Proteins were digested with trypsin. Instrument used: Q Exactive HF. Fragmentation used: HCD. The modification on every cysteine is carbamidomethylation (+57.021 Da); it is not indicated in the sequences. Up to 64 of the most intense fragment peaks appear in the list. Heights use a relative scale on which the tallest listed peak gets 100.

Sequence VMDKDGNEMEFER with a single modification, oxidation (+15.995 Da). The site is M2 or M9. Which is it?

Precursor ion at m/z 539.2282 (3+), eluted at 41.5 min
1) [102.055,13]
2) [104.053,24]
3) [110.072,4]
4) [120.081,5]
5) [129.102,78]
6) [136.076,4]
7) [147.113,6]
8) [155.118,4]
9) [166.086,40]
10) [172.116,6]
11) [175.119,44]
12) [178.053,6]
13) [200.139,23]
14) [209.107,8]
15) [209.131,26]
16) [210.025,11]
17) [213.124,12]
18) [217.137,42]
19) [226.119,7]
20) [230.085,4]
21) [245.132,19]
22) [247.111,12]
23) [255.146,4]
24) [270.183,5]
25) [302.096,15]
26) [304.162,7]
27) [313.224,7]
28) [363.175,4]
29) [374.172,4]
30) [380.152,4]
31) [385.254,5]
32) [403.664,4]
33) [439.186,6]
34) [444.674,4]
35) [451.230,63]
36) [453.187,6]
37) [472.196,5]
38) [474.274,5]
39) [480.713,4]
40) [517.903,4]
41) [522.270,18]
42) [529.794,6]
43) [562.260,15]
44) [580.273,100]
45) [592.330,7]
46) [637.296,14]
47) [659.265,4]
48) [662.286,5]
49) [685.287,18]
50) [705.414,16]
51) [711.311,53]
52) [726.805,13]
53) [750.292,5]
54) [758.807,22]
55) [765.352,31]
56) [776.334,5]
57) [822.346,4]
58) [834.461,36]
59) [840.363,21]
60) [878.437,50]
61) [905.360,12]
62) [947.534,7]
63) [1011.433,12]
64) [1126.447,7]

ion(s): y(11)²⁺ at 685.287, y(5) at 711.311 and y(6) at 840.363 | fits: M2 | does not fit: M9. The modified site is M2, giving VM[+15.9949]DKDGNEMEFER.

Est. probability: 0.99
Assigned peaks:
102.06: E immonium
104.05: M immonium
120.08: F immonium
175.12: y(1)
226.12: y(3)²⁺
247.11: b(2)
304.16: y(2)
380.15: b(7)-NH3²⁺
444.67: b(8)-NH3²⁺
451.23: y(3)
453.19: b(8)²⁺
562.26: y(4)-H2O
580.27: y(4)
662.29: b(6)
685.29: y(11)²⁺
711.31: y(5)
726.81: y(12)-CH4SO²⁺
750.29: y(12)-NH3²⁺
758.81: y(12)²⁺
776.33: b(7)
822.35: y(6)-H2O
840.36: y(6)
905.36: b(8)
1126.45: y(9)